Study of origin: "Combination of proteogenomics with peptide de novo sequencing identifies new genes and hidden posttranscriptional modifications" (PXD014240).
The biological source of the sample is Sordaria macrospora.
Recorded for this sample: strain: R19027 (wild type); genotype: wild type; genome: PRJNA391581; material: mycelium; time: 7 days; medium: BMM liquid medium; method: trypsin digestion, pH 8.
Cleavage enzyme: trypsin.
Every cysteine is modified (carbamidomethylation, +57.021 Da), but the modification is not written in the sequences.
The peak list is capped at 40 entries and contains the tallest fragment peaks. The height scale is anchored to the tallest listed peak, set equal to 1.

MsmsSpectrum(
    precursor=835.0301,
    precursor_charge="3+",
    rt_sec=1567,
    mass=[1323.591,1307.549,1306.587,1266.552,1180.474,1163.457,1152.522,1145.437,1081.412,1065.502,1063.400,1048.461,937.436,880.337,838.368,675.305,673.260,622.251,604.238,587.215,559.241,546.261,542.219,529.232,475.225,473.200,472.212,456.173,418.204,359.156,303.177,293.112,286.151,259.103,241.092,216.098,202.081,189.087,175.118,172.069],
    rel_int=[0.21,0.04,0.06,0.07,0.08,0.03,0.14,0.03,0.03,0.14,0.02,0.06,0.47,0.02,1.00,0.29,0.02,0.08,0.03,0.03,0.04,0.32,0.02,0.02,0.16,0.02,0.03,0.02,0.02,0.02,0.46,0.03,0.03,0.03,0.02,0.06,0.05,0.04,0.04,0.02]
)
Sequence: TSTSNMSGNSNVGNSQVYEAGDQR
Estimated confidence: 99%
Mods: none; Chemical formula: C97H155N33O43S; Mass error: +0.3 ppm; Explained intensity: 91%; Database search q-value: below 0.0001; Taxon: Sordaria macrospora
Fragment annotation: 175.118 is y1, 189.087 is b2, 202.081 is internal-SN, 216.098 is internal-SQ, 241.092 is internal-SGN-H2O, 259.103 is internal-SGN, 286.151 is y2-NH3, 293.112 is internal-YE, 303.177 is y2, 359.156 is b4-H2O, 418.204 is y3, 473.200 is b5-H2O, 475.225 is y4, 529.232 is y5-NH3, 546.261 is y5, 604.238 is b6-H2O, 622.251 is b6, 675.305 is y6, 838.368 is y7, 880.337 is b9, 937.436 is y8, 1048.461 is y9-NH3, 1063.400 is b11-H2O, 1065.502 is y9, 1081.412 is b11, 1152.522 is y10, 1163.457 is b12-NH3, 1180.474 is b12, 1323.591 is y12